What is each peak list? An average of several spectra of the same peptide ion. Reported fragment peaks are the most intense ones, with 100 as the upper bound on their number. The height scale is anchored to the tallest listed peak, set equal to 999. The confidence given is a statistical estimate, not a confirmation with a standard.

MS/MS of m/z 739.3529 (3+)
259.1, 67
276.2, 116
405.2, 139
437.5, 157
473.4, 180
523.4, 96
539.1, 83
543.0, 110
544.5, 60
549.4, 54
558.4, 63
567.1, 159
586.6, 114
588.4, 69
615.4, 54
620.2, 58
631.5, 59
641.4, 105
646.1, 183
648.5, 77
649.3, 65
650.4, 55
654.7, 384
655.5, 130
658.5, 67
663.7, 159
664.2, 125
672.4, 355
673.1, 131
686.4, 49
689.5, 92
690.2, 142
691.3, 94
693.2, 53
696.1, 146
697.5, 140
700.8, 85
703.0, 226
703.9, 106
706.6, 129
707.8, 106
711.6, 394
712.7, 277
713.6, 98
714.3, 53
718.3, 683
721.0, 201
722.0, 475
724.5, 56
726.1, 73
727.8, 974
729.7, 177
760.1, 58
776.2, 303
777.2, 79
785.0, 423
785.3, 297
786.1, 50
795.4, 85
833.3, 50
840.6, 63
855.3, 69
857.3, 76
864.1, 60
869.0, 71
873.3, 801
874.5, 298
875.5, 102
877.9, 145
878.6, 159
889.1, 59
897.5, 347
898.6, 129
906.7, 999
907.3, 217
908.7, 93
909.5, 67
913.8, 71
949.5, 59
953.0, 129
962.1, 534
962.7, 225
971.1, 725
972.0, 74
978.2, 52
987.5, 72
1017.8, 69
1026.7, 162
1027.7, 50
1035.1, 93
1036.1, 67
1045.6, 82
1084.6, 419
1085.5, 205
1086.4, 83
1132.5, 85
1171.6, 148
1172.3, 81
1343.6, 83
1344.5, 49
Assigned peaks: {"b2-NH3": 259.1, "b2": 276.2, "b3": 405.2, "y4": 473.4, "b8++": 523.4, "y10++": 543.0, "b9++": 567.1, "y11++": 586.6, "y5": 588.4, "b10++": 615.4, "a5": 620.2, "y12++": 654.7, "b11++": 672.4, "y6": 689.5, "y13++": 711.6, "b12++": 721.0, "y7": 776.2, "y14++": 785.0, "b6": 795.4, "y8": 873.3, "y15++": 877.9, "y16-H2O++": 897.5, "y16++": 906.7, "y17-H2O++": 962.1, "y17++": 971.1, "y9": 987.5, "y18++": 1035.1, "b8": 1045.6, "y10": 1084.6, "y10 13C": 1085.5, "b9": 1132.5, "y11": 1171.6, "b11": 1343.6, "b11 13C": 1344.5}
Peptide call: M(ox)QEGWFIHSPNPSTDVNIK (0.99)
Elemental formula: C98H146N26O31S
Theoretical neutral mass: 2215.0368 Da
Share of listed intensity explained: 48%
Bonds covered: 15 of 18

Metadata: Sampled organism(s): Schizosaccharomyces pombe. Fragmentation used: CID. The fragment scans are low resolution (about ±0.5 m/z).